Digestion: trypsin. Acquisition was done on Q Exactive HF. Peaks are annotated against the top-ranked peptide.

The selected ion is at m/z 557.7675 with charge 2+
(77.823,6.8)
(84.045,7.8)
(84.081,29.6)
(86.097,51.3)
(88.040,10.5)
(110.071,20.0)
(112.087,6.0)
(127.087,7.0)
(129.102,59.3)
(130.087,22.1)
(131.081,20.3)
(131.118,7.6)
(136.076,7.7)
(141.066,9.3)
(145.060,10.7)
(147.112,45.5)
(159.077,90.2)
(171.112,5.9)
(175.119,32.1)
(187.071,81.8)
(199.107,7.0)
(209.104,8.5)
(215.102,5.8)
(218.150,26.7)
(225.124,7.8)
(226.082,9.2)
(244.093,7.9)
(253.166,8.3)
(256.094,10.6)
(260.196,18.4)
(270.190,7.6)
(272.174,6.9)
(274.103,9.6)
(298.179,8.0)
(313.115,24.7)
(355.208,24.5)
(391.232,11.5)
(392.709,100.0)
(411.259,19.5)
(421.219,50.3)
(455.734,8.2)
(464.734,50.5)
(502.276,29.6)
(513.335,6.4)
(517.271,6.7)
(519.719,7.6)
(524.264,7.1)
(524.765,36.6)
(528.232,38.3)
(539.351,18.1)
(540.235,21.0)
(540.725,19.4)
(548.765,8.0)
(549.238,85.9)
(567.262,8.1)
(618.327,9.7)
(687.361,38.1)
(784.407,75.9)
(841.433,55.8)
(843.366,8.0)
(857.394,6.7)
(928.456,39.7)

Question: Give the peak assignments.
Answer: 84.045 -> imm. Q-NH3 | 84.081 -> imm. K-NH3 | 88.040 -> a1 | 110.071 -> imm. H | 129.102 -> y1-H2O | 130.087 -> y1-NH3 | 145.060 -> internal SG | 147.112 -> y1 | 159.077 -> a2 | 187.071 -> b2 | 209.104 -> internal HA | 218.150 -> y2 | 256.094 -> b3-H2O | 274.103 -> b3 | 313.115 -> b4-H2O | 355.208 -> y3 | 392.709 -> y7^2 | 421.219 -> y8^2 | 455.734 -> y9-H2O^2 | 464.734 -> y9^2 | 502.276 -> y4 | 548.765 -> prec-H2O^2 | 687.361 -> y6 | 784.407 -> y7 | 841.433 -> y8 | 928.456 -> y9

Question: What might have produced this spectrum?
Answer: DASGPGQFHAK
ID confidence: confident, 99%
Runners-up: none close

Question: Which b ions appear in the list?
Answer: b2 and b3.

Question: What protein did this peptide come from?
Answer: Uncharacterized protein (A0A7M7GCZ7), residues 314 to 324.